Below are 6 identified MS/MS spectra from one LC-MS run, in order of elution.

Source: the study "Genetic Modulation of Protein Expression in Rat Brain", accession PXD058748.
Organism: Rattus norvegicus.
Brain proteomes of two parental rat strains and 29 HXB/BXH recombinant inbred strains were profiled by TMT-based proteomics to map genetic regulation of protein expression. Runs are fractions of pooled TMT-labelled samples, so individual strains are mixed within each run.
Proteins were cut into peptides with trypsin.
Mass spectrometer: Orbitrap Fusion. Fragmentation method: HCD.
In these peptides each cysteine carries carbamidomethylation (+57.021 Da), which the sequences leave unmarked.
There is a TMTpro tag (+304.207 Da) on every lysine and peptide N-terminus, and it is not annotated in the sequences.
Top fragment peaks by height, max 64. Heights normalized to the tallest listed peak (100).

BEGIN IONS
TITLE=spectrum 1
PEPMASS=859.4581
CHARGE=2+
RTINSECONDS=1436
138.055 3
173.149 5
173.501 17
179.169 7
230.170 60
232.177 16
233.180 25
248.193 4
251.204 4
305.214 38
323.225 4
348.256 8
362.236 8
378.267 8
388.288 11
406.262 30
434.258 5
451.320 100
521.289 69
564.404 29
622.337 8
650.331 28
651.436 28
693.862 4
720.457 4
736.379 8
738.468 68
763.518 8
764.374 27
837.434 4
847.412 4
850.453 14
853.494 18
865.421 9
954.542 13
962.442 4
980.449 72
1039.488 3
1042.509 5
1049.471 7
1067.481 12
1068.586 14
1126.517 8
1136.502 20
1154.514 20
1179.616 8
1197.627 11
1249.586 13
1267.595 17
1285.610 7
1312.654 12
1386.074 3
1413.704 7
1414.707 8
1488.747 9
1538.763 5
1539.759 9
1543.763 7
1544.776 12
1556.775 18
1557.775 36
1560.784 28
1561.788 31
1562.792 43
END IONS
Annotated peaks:
y1: 451.320
b6: 980.449
b2: 521.289
y4: 738.468
tag ion: 305.214
b1: 406.262
y2: 564.404
y3: 651.436
b3: 650.331
b4: 764.374
b8-H2O: 1136.502
b8: 1154.514
y5: 853.494
b9: 1267.595
precursor-H2O++: 850.453
y7: 1068.586
y6: 954.542
b9-H2O: 1249.586
y9: 1312.654
b7: 1067.481
y8: 1197.627
b5: 865.421
a8: 1126.517
a1: 378.267
a4: 736.379
y8-H2O: 1179.616
a3: 622.337
b7-H2O: 1049.471
b5-H2O: 847.412
y4-H2O: 720.457
b6-H2O: 962.442
a7: 1039.488
Putative peptide: TDENTDSSLK
Reliability: confident
Elemental formula: C59[13C]14H122N14[15N]4O28
Precursor mass error: -0.6 ppm
Cleavages seen: 9 of 9
Protein match: Farnesyl diphosphate synthase (Rusc1, A0A8I5Y687)

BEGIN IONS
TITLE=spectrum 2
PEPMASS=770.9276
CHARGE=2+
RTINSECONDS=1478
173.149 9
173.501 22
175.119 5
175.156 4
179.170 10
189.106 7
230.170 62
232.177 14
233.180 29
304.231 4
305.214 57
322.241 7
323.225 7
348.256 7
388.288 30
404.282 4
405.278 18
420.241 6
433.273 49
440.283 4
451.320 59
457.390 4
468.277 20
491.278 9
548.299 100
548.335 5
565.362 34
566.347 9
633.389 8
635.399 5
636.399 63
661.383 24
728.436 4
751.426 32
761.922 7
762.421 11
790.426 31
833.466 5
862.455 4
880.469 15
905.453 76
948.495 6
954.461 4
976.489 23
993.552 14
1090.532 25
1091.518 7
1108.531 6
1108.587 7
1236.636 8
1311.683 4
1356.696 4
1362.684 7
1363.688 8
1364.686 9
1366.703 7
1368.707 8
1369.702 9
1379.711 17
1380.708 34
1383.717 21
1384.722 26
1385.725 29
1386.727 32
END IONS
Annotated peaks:
b2: 548.299
b5: 905.453
y3: 636.399
y1: 451.320
tag ion: 305.214
b1: 433.273
y2: 565.362
y4: 751.426
b4: 790.426
b7: 1090.532
b3: 661.383
b6: 976.489
a1: 405.278
y5: 880.469
y6: 993.552
precursor-H2O++ iso1: 762.421
a3: 633.389
precursor-H2O++: 761.922
y7: 1108.587
a6: 948.495
y2-NH3: 548.335
y5-H2O: 862.455
Putative peptide: QDLEDANK
Reliability: confident
Elemental formula: C53[13C]14H111N13[15N]4O23
Precursor mass error: +1.1 ppm
Cleavages seen: 7 of 7
Protein match: GRIP and coiled-coil domain-containing protein 1 (Gcc1, A6IEA5)

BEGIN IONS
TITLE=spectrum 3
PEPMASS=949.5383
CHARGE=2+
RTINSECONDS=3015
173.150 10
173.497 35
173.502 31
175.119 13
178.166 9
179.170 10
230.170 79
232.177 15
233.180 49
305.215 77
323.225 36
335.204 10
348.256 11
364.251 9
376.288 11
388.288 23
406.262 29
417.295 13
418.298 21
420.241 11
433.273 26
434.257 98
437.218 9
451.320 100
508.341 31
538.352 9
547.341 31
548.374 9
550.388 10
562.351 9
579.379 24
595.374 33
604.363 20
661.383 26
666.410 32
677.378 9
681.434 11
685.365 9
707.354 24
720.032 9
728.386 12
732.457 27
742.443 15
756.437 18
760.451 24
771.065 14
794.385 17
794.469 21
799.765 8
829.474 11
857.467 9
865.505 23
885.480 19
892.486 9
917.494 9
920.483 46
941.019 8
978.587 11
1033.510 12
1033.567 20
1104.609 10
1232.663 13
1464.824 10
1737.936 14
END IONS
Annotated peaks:
y1: 451.320
b1: 434.257
tag ion: 305.215
b6: 920.483
y3: 666.410
b2: 547.341
a1: 406.262
a5: 732.457
b4: 661.383
y2: 579.379
b5: 760.451
y5: 865.505
y4: 794.469
b7: 1033.567
b3: 604.363
b5-H2O: 742.443
b9: 1232.663
y6: 978.587
b8: 1104.609
y11: 1464.824
a6: 892.486
y2-NH3: 562.351
precursor-NH3++: 941.019
Putative peptide: EIGGVCIAQSQK
Reliability: confident
Elemental formula: C69[13C]14H142N18[15N]4O25S
Precursor mass error: +1.7 ppm
Cleavages seen: 11 of 11
Protein match: Metabotropic glutamate receptor 8 (Grm8, P70579)

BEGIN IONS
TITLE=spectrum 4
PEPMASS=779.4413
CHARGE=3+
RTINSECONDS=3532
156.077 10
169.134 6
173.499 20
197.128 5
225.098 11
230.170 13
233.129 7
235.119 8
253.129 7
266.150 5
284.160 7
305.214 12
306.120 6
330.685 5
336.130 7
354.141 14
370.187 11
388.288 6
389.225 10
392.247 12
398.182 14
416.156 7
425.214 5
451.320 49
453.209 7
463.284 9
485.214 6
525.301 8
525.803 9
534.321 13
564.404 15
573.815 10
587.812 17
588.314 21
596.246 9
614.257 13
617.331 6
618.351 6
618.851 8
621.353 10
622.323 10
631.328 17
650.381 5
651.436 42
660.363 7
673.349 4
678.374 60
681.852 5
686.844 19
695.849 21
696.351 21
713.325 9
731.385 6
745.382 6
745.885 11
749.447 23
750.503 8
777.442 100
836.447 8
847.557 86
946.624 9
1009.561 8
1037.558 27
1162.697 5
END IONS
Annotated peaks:
b6: 777.442
y5: 847.557
b5: 678.374
y1: 451.320
y3: 651.436
b8: 1037.558
a6: 749.447
b9++ iso1: 588.314
b11++ iso1: 696.351
b11++: 695.849
b11-H2O++: 686.844
b10++: 631.328
b9++: 587.812
y2: 564.404
int. PYH: 398.182
int. HSE: 354.141
b3: 534.321
int. PYHSE: 614.257
tag ion: 305.214
b1: 392.247
int. HS: 225.098
b10-H2O++: 622.323
b4: 621.353
int. PYHSEV: 713.325
y6: 946.624
b2: 463.284
y4: 750.503
a8: 1009.561
int. PVS: 284.160
b5-H2O: 660.363
int. HSEV: 453.209
int. HSE-H2O: 336.130
int. PYHS: 485.214
int. VP-CO: 169.134
b12++: 745.382
y8: 1162.697
y9++: 650.381
int. VP: 197.128
int. PVS-H2O: 266.150
Putative peptide: SAASGVPYHSEVPVSLK
Reliability: confident
Elemental formula: C93[13C]14H172N22[15N]4O31
Precursor mass error: -0.5 ppm
Cleavages seen: 15 of 16
Protein match: Spectrin beta chain (Sptbn1, A6JQC5)

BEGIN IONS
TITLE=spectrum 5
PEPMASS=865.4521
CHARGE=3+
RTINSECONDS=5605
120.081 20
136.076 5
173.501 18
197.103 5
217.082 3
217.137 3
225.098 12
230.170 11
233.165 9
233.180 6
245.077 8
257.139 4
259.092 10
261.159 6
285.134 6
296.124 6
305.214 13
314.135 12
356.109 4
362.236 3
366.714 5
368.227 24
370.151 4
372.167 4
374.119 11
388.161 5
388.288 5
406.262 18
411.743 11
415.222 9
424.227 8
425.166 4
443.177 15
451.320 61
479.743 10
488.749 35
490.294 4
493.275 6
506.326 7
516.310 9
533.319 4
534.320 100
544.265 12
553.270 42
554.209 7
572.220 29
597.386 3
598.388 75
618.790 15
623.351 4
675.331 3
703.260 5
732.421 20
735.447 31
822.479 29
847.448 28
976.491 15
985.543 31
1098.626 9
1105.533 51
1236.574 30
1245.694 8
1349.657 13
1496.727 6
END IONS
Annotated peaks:
b2: 534.320
y2: 598.388
y1: 451.320
b7: 1105.533
y3: 735.447
y5: 985.543
b8: 1236.574
y4: 822.479
int. PTDEE: 572.220
b5: 847.448
y3++: 368.227
immonium F: 120.081
b4: 732.421
b1: 406.262
int. PTDE: 443.177
b6: 976.491
tag ion: 305.214
b9: 1349.657
int. PTD: 314.135
int. SH: 225.098
int. DEE: 374.119
y4++: 411.743
int. EE: 259.092
b2-H2O: 516.310
y6: 1098.626
int. LF-CO: 233.165
int. DE: 245.077
y7: 1245.694
a2: 506.326
int. PTD-H2O: 296.124
int. LF: 261.159
b10: 1496.727
int. HF: 285.134
y5++: 493.275
immonium Y: 136.076
int. PTDEEM: 703.260
int. YSH: 388.161
int. SH-CO: 197.103
int. DEE-H2O: 356.109
int. HF-CO: 257.139
int. YSH-H2O: 370.151
int. SHF: 372.167
y7++: 623.351
int. TD: 217.082
Putative peptide: TQPTDEEMLFIYSHFK
Reliability: confident
Elemental formula: C107[13C]14H182N22[15N]4O34S
Precursor mass error: -1.5 ppm
Cleavages seen: 14 of 15
Protein match: Acyl-CoA-binding protein (Dbi, P11030)

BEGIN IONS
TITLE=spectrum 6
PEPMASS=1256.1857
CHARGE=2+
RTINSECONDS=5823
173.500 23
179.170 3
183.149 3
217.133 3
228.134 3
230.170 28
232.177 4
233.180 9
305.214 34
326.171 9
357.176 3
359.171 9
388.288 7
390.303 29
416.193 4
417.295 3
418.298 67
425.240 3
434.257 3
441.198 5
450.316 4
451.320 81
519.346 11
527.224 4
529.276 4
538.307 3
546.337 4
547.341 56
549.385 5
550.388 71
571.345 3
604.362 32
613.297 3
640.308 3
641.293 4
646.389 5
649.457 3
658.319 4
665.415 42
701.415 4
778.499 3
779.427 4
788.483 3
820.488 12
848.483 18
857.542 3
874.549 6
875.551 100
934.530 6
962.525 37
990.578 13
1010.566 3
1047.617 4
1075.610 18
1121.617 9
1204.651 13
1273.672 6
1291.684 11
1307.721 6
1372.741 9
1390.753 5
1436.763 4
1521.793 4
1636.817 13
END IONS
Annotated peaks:
y5: 875.551
y1: 451.320
y2: 550.388
b1: 418.298
b2: 547.341
y3: 665.415
b6: 962.525
tag ion: 305.214
b3: 604.362
a1: 390.303
b5: 848.483
b7: 1075.610
y6: 990.578
b8: 1204.651
b12: 1636.817
a5: 820.488
b9: 1291.684
a2: 519.346
int. PFN: 359.171
int. DPI: 326.171
b10-H2O: 1372.741
y7: 1121.617
b9-H2O: 1273.672
a6: 934.530
y9: 1307.721
b10: 1390.753
int. DPID: 441.198
a7: 1047.617
y10: 1436.763
b11: 1521.793
int. GPFN: 416.193
b4: 701.415
y5-H2O: 857.542
int. PIDV: 425.240
int. NI: 228.134
y4: 778.499
int. NIE: 357.176
Putative peptide: LEGPFNIESVMDPIDVK
Reliability: confident
Elemental formula: C101[13C]14H185N21[15N]4O34S
Precursor mass error: -0.8 ppm
Cleavages seen: 16 of 16